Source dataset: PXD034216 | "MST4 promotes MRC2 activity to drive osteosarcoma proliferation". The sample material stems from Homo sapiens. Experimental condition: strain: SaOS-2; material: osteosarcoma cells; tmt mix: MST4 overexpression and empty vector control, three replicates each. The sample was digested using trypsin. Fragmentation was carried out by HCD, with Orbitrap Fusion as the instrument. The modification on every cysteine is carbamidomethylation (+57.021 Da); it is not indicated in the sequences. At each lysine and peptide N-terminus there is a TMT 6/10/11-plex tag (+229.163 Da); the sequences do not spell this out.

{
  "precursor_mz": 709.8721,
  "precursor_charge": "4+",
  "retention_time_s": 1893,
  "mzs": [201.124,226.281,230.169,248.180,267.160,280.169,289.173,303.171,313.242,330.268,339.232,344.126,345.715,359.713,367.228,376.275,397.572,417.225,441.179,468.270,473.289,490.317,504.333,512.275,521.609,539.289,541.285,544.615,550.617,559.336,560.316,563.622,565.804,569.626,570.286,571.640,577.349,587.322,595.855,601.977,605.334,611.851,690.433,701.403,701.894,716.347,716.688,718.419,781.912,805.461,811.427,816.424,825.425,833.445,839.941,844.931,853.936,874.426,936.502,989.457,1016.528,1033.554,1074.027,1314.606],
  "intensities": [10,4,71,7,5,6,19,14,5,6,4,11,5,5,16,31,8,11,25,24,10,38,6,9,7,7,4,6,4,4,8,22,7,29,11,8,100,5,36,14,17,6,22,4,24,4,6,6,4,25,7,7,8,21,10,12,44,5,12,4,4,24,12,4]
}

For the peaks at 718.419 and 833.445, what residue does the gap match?
Delta = 115.026; match: aspartate (D) (residue mass 115.027).

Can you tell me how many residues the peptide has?
Length: 19 residues.

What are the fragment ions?
internal IS at 201.12, whole tag at 230.17, b3^2 at 303.17, a1 at 339.23, internal PMD at 344.13, b4^2 at 359.71, b1 at 367.23, y1 at 376.28, b6^3 at 397.57, b5^2 at 417.23, internal PPMD at 441.18, y2-NH3 at 473.29, y2 at 490.32, b9^3 at 521.61, b10^3 at 550.62, y3-H2O at 559.34, y8^2 at 565.80, b11^3 at 569.63, y3 at 577.35, b3-H2O at 587.32, b6^2 at 595.86, b12^3 at 601.98, b3 at 605.33, y4 at 690.43, b8^2 at 701.89, b15^3 at 716.35, b15^3 iso1 at 716.69, b4 at 718.42, b9^2 at 781.91, y5 at 805.46, b10-H2O^2 at 816.42, b10^2 at 825.43, b5 at 833.45, b11-H2O^2 at 844.93, b11^2 at 853.94, y6 at 936.50, y7 at 1033.55, b15^2 at 1074.03

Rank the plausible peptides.
HTHIDKPDCSGPPMDISNK (prob. 0.99)

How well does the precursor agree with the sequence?
theoretical_mz=709.8727; error=-0.8 ppm.